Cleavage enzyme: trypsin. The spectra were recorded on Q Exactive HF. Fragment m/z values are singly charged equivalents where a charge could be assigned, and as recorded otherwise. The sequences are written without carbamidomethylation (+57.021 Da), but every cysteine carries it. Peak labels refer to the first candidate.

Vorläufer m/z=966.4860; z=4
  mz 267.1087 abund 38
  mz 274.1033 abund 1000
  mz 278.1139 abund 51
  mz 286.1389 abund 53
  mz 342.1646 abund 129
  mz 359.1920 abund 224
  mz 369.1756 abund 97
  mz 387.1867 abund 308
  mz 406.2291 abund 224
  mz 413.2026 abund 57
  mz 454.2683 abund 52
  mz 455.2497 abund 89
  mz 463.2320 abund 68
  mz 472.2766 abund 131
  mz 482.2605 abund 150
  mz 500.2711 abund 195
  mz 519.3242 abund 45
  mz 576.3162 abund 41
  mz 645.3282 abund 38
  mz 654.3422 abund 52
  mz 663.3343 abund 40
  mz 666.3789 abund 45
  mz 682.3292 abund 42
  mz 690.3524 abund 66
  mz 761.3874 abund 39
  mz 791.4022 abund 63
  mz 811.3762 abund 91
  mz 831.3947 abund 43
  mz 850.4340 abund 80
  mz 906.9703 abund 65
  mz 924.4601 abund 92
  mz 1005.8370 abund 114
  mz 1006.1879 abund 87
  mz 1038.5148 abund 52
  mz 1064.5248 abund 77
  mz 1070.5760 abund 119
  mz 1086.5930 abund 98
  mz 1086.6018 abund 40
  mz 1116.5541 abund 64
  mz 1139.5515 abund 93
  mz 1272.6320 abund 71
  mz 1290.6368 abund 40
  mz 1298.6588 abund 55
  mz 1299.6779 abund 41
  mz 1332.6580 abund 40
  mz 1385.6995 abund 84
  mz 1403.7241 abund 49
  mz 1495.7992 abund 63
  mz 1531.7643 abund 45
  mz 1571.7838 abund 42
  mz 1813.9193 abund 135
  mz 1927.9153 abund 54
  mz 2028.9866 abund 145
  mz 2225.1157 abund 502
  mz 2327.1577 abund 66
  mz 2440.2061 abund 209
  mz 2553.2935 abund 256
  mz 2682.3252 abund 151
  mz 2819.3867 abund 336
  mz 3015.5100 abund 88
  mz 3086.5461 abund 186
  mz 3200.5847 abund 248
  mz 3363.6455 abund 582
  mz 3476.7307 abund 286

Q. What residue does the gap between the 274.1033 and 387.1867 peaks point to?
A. The distance between the peaks is 113.0834, which fits the residue mass of leucine or isoleucine (L/I), 113.0841.

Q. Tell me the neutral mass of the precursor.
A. Applying (m/z − 1.00728) × 4 yields 3861.915 Da.

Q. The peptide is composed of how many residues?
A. Peptide length = 34 residues.

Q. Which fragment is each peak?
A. y4 = 406.2291, y6 +FI = 666.3789, y9 +RTY = 1086.5930, y11 +PD = 1298.6588, y12 +S = 1385.6995, y13 +W = 1571.7838, y14++ +Q = 850.4340, y15++ +L = 906.9703, y17 +TD = 2028.9866, y18++ +V = 1064.5248, y19 +P = 2225.1157, y21 +NT = 2440.2061, y22 +L = 2553.2935, y23 +E = 2682.3252, y24 +H = 2819.3867, y26 +PV = 3015.5100, y26+++ = 1005.8370, y27 +A = 3086.5461, y28 +N = 3200.5847, y29 +Y = 3363.6455, y30 +L = 3476.7307, b3 +TGD = 274.1033, b4 +L = 387.1867, b5 +L = 500.2711, b6 +Y = 663.3343, y23-H2O++ = 1332.6580, b4-H2O = 369.1756, b5-H2O = 482.2605, b6-H2O = 645.3282, b8-NH3 = 831.3947, a4 = 359.1920, a5 = 472.2766, int. HE = 267.1087, int. YN = 278.1139, int. GDL = 286.1389, int. PVTD = 413.2026, int. PVHE = 463.2320, int. PVHEL = 576.3162, int. PVTDLQ = 654.3422, int. PVHELN = 690.3524

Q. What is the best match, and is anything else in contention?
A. TGDLLYNAPVHELNTPVTDLQWSPDRTYFITASK
Confidence: near certain

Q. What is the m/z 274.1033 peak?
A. The ion b3 accounts for m/z 274.1033: the first 3 residues (TGD), charge 1+.